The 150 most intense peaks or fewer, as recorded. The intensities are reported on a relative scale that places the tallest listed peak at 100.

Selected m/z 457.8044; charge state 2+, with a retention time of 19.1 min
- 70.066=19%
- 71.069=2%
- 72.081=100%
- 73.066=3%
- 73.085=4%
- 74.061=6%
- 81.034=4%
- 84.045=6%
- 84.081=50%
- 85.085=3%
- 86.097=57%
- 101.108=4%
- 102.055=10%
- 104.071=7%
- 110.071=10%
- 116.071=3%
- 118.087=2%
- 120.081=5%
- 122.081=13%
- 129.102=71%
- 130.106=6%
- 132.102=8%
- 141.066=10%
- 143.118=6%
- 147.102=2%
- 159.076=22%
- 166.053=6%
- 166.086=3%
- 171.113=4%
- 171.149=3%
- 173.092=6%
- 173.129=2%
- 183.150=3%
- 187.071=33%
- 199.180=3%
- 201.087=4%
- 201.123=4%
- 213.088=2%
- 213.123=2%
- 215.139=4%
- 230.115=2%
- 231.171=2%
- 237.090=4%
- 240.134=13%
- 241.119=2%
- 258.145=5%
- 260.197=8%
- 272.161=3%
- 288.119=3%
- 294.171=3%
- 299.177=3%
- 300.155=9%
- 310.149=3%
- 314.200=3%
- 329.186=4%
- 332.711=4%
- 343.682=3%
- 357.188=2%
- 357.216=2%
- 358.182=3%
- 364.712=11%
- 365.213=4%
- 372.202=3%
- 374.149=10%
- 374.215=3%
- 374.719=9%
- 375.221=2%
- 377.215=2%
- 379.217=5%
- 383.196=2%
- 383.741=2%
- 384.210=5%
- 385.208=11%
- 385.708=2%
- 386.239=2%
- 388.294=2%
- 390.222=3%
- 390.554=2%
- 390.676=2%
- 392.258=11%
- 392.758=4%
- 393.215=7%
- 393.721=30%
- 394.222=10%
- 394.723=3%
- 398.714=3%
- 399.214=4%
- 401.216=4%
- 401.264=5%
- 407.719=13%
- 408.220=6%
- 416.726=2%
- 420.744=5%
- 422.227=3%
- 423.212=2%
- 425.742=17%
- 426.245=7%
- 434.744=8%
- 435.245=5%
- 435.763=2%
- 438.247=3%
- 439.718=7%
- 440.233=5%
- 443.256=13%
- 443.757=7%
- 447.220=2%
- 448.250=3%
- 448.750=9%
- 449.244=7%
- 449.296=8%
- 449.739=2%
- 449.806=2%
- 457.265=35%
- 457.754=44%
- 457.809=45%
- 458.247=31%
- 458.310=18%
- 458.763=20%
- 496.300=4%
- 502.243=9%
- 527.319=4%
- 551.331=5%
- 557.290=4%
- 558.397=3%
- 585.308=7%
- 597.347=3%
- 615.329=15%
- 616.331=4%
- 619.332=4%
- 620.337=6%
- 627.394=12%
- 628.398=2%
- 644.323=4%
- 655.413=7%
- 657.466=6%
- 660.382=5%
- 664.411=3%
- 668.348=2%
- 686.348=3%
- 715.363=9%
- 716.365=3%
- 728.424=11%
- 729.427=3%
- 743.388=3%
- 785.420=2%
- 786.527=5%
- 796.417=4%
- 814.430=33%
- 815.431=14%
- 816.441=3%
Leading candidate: KEVAVKKL (strong)
Molecular formula: C42H79N11O11; Mass error: -2.0 ppm; Explained intensity: 26%; Bond coverage: 5 of 7; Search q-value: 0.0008; Protein's organism: Homo sapiens; Residues the ladder does not order: K1-E2, A4-V5
Annotation: immonium V (72.081) | immonium V 13C (73.085) | immonium E-H2O (84.045) | immonium K-NH3 (84.081) | immonium K-NH3 13C (85.085) | immonium L/I (86.097) | a1 (101.108) | immonium E (102.055) | y1 (132.102) | b2-H2O (240.134) | b2-NH3 (241.119) | b2 (258.145) | y2 (260.197) | internal EVA (300.155) | b3 (357.216) | b7-NH3++ (383.741) | y3 (388.294) | b7++ (392.258) | b7++ 13C (392.758) | prec-NH3++ (449.296) | b5 (527.319) | y5 (558.397) | b6 (655.413) | y6 (657.466)

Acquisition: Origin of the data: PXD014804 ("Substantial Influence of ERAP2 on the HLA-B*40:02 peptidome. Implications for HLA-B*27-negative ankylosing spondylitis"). This one is from Homo sapiens. The analysis was done without digesting the sample with a protease. Acquisition: HCD on Q Exactive.